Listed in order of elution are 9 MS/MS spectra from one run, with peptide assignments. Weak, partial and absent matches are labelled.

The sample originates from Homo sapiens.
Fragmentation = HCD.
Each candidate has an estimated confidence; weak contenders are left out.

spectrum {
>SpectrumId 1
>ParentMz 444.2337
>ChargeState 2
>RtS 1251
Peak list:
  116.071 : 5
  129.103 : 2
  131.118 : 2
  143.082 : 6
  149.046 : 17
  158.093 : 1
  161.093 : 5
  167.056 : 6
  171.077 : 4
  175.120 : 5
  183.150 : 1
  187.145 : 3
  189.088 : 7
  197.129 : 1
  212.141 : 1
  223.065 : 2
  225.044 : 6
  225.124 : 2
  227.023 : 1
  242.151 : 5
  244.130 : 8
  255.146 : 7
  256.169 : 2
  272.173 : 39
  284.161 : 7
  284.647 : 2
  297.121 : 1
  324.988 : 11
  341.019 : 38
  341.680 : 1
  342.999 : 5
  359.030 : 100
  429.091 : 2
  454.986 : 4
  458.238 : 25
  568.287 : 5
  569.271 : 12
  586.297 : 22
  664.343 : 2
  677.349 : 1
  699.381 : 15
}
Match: STLQGEPR
Certainty: 0.99
Peak labels: {"175.12": "y1", "272.17": "y2", "458.24": "y4", "586.30": "y5", "699.38": "y6", "189.09": "b2", "158.09": "y1-NH3", "255.15": "y2-NH3", "568.29": "y5-H2O", "569.27": "y5-NH3", "284.65": "y5-H2O^2+", "341.68": "y6-NH3^2+", "171.08": "b2-H2O", "284.16": "b3-H2O", "161.09": "a2", "242.15": "int(LQ)"}

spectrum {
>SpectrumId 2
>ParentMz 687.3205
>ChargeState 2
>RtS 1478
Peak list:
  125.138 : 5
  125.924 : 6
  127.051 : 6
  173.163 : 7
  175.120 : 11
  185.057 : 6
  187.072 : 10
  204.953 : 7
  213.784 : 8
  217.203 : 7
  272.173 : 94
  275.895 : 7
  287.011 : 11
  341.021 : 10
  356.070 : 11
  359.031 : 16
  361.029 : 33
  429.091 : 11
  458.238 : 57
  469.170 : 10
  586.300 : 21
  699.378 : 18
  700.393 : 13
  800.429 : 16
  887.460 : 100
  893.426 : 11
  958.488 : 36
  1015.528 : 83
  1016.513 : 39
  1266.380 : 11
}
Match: GN(+0.98)GEGASTLQGEPR
Certainty: 0.99
Peak labels: {"175.12": "y1", "272.17": "y2", "458.24": "y4", "586.30": "y5", "699.38": "y6", "800.43": "y7", "887.46": "y8", "958.49": "y9", "1015.53": "y10", "469.17": "b6-H2O", "187.07": "int(GE)"}

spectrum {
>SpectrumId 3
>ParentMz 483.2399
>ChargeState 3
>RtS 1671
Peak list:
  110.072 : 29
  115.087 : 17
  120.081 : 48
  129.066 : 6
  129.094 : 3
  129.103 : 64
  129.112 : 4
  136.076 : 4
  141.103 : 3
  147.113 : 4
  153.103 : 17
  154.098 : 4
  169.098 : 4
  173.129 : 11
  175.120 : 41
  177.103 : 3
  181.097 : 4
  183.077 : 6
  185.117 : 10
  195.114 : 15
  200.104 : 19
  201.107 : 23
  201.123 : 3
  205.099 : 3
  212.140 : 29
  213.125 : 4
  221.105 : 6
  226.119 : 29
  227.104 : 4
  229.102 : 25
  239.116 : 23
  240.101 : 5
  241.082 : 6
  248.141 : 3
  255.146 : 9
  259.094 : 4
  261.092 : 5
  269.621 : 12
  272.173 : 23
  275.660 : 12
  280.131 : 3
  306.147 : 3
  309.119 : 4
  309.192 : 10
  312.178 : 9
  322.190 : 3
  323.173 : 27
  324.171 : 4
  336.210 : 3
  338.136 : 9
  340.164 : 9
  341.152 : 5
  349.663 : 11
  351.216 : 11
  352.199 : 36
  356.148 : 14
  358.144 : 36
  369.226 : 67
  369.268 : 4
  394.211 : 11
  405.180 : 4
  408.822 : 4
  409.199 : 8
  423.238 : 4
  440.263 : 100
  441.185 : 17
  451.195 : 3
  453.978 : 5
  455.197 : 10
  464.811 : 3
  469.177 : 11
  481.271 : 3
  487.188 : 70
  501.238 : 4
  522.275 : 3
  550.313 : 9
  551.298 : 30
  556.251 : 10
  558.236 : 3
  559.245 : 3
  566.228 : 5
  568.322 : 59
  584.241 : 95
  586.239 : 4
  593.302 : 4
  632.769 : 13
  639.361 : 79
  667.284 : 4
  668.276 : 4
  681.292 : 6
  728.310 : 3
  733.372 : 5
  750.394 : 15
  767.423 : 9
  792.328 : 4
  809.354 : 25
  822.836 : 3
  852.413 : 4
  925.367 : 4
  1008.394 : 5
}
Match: PMEEPPQAQAPPR
Certainty: 0.99
Peak labels: {"175.12": "y1", "272.17": "y2", "369.23": "y3", "185.12": "y3^2+", "440.26": "y4", "568.32": "y5", "639.36": "y6", "767.42": "y7", "481.27": "y9^2+", "229.10": "b2", "358.14": "b3", "487.19": "b4", "584.24": "b5", "681.29": "b6", "809.35": "b7", "255.15": "y2-NH3", "351.22": "y3-H2O", "352.20": "y3-NH3", "423.24": "y4-NH3", "551.30": "y5-NH3", "750.39": "y7-NH3", "469.18": "b4-H2O", "566.23": "b5-H2O", "792.33": "b7-NH3", "201.11": "a2", "141.10": "int(AP-CO)", "169.10": "int(AP)", "195.11": "int(PP)", "200.10": "int(QA)", "226.12": "int(PQ)", "227.10": "int(EP)", "241.08": "int(EE-H2O)", "259.09": "int(EE)", "261.09": "int(ME)", "323.17": "int(PPQ)", "338.14": "int(EEP-H2O)", "356.15": "int(EEP)", "394.21": "int(PPQA)"}

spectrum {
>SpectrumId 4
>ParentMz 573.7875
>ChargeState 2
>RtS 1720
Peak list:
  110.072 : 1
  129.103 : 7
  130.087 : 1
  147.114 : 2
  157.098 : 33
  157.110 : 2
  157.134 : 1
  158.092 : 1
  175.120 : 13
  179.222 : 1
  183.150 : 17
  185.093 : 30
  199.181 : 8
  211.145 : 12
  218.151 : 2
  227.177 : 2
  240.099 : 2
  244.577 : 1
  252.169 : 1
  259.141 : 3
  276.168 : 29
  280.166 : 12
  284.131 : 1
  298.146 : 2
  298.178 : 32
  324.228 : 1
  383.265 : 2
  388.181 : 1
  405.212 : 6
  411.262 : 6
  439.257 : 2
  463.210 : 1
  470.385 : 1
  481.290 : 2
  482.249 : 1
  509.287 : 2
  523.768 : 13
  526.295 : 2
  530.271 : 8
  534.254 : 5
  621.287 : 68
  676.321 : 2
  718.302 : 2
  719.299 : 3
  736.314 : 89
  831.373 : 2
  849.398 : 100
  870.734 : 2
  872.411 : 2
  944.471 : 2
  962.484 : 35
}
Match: SPILDSEETR
Certainty: 0.99
Peak labels: {"175.12": "y1", "276.17": "y2", "405.21": "y3", "534.25": "y4", "621.29": "y5", "736.31": "y6", "849.40": "y7", "962.48": "y8", "530.27": "y9^2+", "185.09": "b2", "298.18": "b3", "411.26": "b4", "526.30": "b5", "157.11": "y1-H2O", "158.09": "y1-NH3", "259.14": "y2-NH3", "388.18": "y3-NH3", "718.30": "y6-H2O", "944.47": "y8-H2O", "280.17": "b3-H2O", "157.10": "a2", "383.27": "a4", "183.15": "int(PI-CO)", "199.18": "int(IL-CO)", "211.15": "int(PI)", "227.18": "int(IL)", "324.23": "int(PIL)", "439.26": "int(PILD)"}

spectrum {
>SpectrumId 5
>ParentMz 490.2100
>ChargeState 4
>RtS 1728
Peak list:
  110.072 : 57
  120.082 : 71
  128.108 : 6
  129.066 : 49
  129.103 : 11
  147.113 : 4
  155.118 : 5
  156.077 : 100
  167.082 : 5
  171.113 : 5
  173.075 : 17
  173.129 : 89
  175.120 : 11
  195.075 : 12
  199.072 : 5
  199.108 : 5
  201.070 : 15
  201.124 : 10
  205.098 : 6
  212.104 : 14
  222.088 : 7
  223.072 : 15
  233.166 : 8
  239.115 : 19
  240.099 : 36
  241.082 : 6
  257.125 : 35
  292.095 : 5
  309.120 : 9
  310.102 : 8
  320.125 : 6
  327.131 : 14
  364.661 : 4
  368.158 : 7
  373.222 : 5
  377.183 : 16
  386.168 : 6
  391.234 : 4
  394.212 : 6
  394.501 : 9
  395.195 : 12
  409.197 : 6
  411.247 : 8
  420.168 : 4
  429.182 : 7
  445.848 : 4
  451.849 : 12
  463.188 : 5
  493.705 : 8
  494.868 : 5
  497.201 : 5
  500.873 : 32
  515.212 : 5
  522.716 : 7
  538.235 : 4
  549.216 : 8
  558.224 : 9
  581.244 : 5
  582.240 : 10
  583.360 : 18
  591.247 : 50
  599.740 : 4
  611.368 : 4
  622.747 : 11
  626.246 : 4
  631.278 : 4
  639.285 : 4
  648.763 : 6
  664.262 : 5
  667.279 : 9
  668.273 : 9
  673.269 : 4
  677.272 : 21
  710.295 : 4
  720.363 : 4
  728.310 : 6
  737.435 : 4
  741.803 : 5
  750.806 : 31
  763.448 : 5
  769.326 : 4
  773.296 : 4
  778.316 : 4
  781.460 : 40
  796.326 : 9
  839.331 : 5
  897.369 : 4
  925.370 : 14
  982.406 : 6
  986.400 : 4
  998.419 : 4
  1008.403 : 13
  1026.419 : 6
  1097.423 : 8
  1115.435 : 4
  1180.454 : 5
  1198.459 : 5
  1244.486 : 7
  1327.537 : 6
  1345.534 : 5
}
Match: EQSIFGDHRDEEEETH
Certainty: 0.99
Peak labels: {"156.08": "y1", "257.13": "y2", "129.07": "y2^2+", "386.17": "y3", "515.21": "y4", "773.30": "y6", "522.72": "y8^2+", "591.25": "y9^2+", "394.50": "y9^3+", "648.76": "y10^2+", "677.27": "y11^2+", "451.85": "y11^3+", "750.81": "y12^2+", "500.87": "y12^3+", "239.12": "y2-H2O", "368.16": "y3-H2O", "497.20": "y4-H2O", "626.25": "y5-H2O", "1026.42": "y8-H2O", "582.24": "y9-H2O^2+", "668.27": "y11-H2O^2+", "741.80": "y12-H2O^2+", "240.10": "b2-H2O", "241.08": "b2-NH3", "327.13": "b3-H2O", "897.37": "b8-NH3", "778.32": "b13-NH3^2+", "173.13": "int(SI-CO)", "201.12": "int(SI)", "205.10": "int(FG)", "320.13": "int(FGD)", "409.20": "int(DHR)", "538.24": "int(HRDE)", "110.07": "Imm-H", "120.08": "Imm-F"}

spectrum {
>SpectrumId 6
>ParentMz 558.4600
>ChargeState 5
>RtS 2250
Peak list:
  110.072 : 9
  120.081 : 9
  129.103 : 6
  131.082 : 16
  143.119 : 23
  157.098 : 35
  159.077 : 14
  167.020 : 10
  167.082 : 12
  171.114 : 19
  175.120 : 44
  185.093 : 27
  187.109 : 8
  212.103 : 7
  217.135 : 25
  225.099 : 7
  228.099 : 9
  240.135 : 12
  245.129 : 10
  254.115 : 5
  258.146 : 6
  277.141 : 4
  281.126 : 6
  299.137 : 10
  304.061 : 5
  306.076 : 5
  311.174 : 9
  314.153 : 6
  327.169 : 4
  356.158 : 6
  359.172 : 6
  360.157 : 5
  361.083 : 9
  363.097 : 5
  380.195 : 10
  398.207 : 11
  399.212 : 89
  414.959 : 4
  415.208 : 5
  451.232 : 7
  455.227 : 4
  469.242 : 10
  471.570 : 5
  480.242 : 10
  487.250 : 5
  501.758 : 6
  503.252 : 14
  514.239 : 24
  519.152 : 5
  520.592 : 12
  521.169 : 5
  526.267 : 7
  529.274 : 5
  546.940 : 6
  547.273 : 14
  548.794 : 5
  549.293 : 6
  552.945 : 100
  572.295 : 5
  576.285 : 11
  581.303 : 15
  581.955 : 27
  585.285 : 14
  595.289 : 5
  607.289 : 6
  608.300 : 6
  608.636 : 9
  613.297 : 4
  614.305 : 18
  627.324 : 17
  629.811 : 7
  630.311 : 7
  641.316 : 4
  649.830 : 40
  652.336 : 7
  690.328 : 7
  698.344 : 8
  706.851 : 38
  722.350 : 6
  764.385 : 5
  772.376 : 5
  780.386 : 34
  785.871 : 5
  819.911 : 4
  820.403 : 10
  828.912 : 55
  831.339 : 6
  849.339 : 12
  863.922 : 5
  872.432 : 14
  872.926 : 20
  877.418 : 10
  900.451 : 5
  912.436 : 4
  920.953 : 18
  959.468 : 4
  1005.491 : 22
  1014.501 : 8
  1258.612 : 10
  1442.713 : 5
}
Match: (+42.01)-ASASAGSC(+57.02)DVPSPFNHRPGSHLDSHR
Certainty: 0.98
Peak labels: {"175.12": "y1", "399.21": "y3", "514.24": "y4", "627.32": "y5", "764.39": "y6", "1005.49": "y9", "503.25": "y9^2+", "581.30": "y10^2+", "649.83": "y11^2+", "706.85": "y12^2+", "471.57": "y12^3+", "780.39": "y13^2+", "520.59": "y13^3+", "828.91": "y14^2+", "552.95": "y14^3+", "872.43": "y15^2+", "581.96": "y15^3+", "920.95": "y16^2+", "614.31": "y16^3+", "572.30": "y10-H2O^2+", "641.32": "y11-NH3^2+", "698.34": "y12-NH3^2+", "819.91": "y14-H2O^2+", "820.40": "y14-NH3^2+", "863.92": "y15-NH3^2+", "912.44": "y16-NH3^2+", "254.12": "b3-H2O", "131.08": "int(SA-CO)", "157.10": "int(PS-CO)", "159.08": "int(SA)", "167.08": "int(PS-H2O)", "185.09": "int(PS)", "217.14": "int(PF-CO)", "225.10": "int(SH)", "245.13": "int(PF)", "359.17": "int(PFN)", "363.10": "int(SC(+57.02)D)", "607.29": "int(PGSHLD)", "652.34": "int(PFNHR)", "110.07": "Imm-H", "120.08": "Imm-F"}

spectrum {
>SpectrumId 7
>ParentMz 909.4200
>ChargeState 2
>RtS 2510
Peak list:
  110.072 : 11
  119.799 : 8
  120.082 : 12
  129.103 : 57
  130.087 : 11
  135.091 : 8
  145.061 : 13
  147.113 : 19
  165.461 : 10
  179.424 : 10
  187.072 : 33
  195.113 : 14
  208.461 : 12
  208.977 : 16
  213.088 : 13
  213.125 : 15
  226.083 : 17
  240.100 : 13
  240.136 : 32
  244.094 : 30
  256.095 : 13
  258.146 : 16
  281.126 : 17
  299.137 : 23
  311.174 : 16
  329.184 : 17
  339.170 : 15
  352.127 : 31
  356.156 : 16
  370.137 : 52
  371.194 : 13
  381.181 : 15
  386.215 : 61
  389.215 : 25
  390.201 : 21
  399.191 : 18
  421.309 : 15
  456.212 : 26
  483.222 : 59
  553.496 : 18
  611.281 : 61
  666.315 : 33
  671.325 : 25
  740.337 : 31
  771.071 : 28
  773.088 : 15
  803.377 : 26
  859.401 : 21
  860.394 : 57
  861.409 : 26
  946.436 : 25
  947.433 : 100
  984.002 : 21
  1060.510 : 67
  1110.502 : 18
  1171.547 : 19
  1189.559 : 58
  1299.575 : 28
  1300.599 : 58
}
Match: SGEGGLQELSGHFENQ(+0.98)K
Certainty: 0.80
Alternatives: SGEGGLQELSGHFEN(+0.98)QK (0.15)
Peak labels for the first candidate: {"147.11": "y1", "390.20": "y3", "666.32": "y5", "803.38": "y6", "860.39": "y7", "947.43": "y8", "1060.51": "y9", "1189.56": "y10", "145.06": "b2", "129.10": "y1-H2O", "130.09": "y1-NH3", "258.15": "y2-H2O", "1171.55": "y10-H2O", "1300.60": "y11-NH3", "256.10": "b3-H2O", "370.14": "b5-H2O", "483.22": "b6-H2O", "611.28": "b7-H2O", "740.34": "b8-H2O", "187.07": "int(GE)", "226.08": "int(EN-H2O)", "244.09": "int(EN)", "371.19": "int(LQE)", "110.07": "Imm-H", "120.08": "Imm-F"}

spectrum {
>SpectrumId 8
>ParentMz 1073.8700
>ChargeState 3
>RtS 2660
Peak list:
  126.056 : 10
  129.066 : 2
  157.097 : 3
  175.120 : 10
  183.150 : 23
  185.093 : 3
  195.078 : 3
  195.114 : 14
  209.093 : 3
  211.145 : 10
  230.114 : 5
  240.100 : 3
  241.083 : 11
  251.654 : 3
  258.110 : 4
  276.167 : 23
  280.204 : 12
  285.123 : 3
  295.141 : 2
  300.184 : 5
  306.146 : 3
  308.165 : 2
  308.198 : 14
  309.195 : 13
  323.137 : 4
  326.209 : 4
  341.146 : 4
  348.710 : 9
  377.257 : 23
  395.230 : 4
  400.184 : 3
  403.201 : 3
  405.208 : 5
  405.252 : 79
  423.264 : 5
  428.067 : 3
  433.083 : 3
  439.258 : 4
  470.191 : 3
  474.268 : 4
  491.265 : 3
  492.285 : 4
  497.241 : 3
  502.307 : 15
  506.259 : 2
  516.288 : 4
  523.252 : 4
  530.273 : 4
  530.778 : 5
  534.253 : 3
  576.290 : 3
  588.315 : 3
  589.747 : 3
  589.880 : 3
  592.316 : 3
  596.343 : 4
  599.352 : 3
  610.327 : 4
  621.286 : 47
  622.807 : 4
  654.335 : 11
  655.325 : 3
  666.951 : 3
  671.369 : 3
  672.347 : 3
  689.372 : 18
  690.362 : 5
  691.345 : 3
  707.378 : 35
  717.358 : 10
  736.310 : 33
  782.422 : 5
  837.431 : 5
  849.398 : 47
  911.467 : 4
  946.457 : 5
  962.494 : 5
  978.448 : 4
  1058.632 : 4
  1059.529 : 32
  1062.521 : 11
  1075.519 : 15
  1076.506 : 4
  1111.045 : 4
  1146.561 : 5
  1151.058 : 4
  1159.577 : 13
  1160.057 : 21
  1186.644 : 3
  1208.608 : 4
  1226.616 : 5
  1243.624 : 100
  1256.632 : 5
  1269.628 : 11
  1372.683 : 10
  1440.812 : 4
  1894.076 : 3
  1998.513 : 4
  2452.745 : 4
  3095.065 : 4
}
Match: SSQPPPLPPPPPPAQETQEPSPILDSEETR via the M+1 peak
Certainty: 0.90
Peak labels: {"175.12": "y1", "276.17": "y2", "405.21": "y3", "534.25": "y4", "621.29": "y5", "736.31": "y6", "849.40": "y7", "962.49": "y8", "1059.53": "y9", "530.27": "y9^2+", "1146.56": "y10", "1243.62": "y11", "1372.68": "y12", "1062.52": "y19^2+", "1111.05": "y20^2+", "1159.58": "y21^2+", "1256.63": "y23^2+", "400.18": "b4", "497.24": "b5", "707.38": "b7", "1226.62": "y11-NH3", "1151.06": "y21-NH3^2+", "285.12": "b3-H2O", "576.29": "b6-H2O", "689.37": "b7-H2O", "690.36": "b7-NH3", "157.10": "int(PS-CO)", "183.15": "int(PL-CO)", "185.09": "int(PS)", "195.11": "int(PP)", "211.15": "int(PL)", "230.11": "int(TQ)", "240.10": "int(QE-H2O)", "258.11": "int(QE)", "308.20": "int(PPL)", "395.23": "int(PSPI)", "405.25": "int(PPPL)", "439.26": "int(PILD)", "491.27": "int(PPPAQ)", "502.31": "int(PPPLP)", "523.25": "int(PPAQE)", "588.32": "int(PPPPAQ)", "530.78": "y9^2+ M+1"}

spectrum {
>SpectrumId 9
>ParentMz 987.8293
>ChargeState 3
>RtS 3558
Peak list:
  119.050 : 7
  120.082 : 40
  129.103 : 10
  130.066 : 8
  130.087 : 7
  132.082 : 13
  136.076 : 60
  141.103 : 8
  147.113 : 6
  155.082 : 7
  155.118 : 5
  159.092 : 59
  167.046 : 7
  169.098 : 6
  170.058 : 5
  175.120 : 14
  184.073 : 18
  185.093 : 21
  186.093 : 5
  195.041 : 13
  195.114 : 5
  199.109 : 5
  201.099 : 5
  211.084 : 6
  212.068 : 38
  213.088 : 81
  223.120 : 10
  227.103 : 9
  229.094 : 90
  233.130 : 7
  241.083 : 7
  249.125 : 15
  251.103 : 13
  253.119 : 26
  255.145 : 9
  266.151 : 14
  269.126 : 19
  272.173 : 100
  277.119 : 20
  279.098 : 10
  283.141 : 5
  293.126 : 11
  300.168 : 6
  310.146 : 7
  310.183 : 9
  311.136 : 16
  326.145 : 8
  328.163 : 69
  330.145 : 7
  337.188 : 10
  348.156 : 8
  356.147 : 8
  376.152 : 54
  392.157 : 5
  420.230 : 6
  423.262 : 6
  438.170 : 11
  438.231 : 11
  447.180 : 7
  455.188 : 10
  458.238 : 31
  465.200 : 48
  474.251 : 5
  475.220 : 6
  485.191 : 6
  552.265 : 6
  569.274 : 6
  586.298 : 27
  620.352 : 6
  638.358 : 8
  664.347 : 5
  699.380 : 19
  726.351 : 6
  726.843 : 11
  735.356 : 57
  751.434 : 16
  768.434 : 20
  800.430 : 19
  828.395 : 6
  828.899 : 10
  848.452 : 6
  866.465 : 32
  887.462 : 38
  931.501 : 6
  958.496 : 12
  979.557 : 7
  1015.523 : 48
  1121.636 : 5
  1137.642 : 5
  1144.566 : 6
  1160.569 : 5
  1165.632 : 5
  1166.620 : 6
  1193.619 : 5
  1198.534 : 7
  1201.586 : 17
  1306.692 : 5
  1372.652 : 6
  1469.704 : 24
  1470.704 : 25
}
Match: NNVPPAATSLIDLWPGNGEGASTLQGEPR
Certainty: 0.99
Peak labels: {"175.12": "y1", "272.17": "y2", "458.24": "y4", "586.30": "y5", "699.38": "y6", "800.43": "y7", "887.46": "y8", "958.50": "y9", "1015.52": "y10", "1144.57": "y11", "1201.59": "y12", "1372.65": "y14", "1469.70": "y15", "735.36": "y15^2+", "828.40": "y16^2+", "229.09": "b2", "328.16": "b3", "664.35": "b7", "1193.62": "b12", "255.15": "y2-NH3", "569.27": "y5-NH3", "726.35": "y15-H2O^2+", "726.84": "y15-NH3^2+", "211.08": "b2-H2O", "212.07": "b2-NH3", "311.14": "b3-NH3", "201.10": "a2", "300.17": "a3", "1165.63": "a12", "141.10": "int(PA-CO)", "155.08": "int(PG)", "169.10": "int(PA)", "195.11": "int(PP)", "199.11": "int(EP-CO)", "227.10": "int(EP)", "266.15": "int(PPA)", "269.13": "int(PGN)", "326.15": "int(PGNG)", "337.19": "int(PPAA)", "455.19": "int(PGNGE)", "159.09": "Imm-W", "828.90": "y16^2+ M+1", "1470.70": "y15 M+1"}